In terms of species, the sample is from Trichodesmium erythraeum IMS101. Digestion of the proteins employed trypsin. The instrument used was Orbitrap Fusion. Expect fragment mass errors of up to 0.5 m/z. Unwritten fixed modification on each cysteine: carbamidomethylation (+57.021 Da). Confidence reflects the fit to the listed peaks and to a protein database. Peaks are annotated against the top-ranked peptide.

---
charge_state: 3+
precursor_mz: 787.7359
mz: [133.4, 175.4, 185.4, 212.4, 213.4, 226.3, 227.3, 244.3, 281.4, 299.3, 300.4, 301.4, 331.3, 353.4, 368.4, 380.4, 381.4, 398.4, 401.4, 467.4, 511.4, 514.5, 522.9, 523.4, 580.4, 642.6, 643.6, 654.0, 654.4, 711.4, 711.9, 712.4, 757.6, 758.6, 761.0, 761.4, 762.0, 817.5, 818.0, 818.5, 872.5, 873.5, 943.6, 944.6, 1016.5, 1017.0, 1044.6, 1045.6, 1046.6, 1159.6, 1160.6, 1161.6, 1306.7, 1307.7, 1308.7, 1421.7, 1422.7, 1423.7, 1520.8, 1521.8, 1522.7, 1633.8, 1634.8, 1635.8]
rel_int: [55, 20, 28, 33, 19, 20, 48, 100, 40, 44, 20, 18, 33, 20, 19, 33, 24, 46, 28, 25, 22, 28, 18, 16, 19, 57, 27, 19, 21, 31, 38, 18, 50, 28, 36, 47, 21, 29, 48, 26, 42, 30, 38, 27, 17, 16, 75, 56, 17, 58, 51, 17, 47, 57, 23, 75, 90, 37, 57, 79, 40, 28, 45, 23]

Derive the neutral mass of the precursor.
Neutral mass: 2360.186 Da; formula: (m/z − 1.00728) × 3.

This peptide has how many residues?
Peptide length = 21 residues.

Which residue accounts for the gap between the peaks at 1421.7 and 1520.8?
A residue mass of 99.1, that of valine (V), matches the observed gap of 99.1.

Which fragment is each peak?
401.4 = y3 +LLR, 514.5 = y4 +I, 642.6 = y5 +K, 757.6 = y6 +D, 872.5 = y7 +D, 943.6 = y8 +A, 1044.6 = y9 +T, 522.9 = y9++, 1159.6 = y10 +D, 580.4 = y10++, 1306.7 = y11 +F, 654.0 = y11++, 1421.7 = y12 +D, 711.4 = y12++, 1520.8 = y13 +V, 761.0 = y13++, 1633.8 = y14 +I, 817.5 = y14++, 1016.5 = y18++, 643.6 = y5 isotope, 758.6 = y6 isotope, 873.5 = y7 isotope, 944.6 = y8 isotope, 1045.6 = y9 isotope, 1160.6 = y10 isotope

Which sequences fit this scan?
DQSPNSVIVDFDTADDKILLR
P(correct): 0.99

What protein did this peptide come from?
Hemolysin-type calcium-binding region (Tery_1355, Q116A6), residues 508 to 528.